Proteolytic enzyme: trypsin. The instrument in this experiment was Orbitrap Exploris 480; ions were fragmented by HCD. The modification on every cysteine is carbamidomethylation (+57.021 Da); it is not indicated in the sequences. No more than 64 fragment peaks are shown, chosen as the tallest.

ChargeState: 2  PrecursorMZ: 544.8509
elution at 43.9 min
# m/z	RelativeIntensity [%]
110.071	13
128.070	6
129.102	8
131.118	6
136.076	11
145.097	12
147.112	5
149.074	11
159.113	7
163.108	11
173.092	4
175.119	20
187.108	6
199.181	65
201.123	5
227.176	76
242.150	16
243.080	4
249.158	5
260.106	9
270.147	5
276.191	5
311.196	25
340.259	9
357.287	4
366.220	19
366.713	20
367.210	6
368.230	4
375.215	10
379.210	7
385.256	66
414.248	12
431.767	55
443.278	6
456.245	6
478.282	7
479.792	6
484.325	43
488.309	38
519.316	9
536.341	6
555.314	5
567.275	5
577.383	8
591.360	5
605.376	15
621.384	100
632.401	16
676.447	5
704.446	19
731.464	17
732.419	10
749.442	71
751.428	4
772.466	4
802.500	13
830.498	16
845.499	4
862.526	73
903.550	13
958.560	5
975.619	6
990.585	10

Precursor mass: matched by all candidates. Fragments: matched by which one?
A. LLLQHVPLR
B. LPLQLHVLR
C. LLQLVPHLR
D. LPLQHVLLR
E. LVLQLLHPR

Option A.

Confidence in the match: confident, 99%
Ion assignments:
110.07 immonium H
175.12 y(1)
199.18 a(2)
227.18 b(2)
242.15 internal LQ
311.20 y(5)^2
340.26 b(3)
366.71 y(6)-17^2
368.23 y(3)-17
379.21 internal LQH
385.26 y(3)
431.77 y(7)^2
479.79 y(8)-17^2
484.33 y(4)
488.31 y(8)^2
536.34 prec-17^2
577.38 a(5)
605.38 b(5)
621.38 y(5)
676.45 a(6)
704.45 b(6)
732.42 y(6)-17
749.44 y(6)
845.50 y(7)-17
862.53 y(7)
975.62 y(8)
Probably mixed in: VSTAVLSITAK [z=2] - y(1) 147.11, b(2) 187.11, y(5) 519.32, y(6) 632.40, y(7) 731.46, y(8) 802.50, y(9) 903.55, y(10) 990.59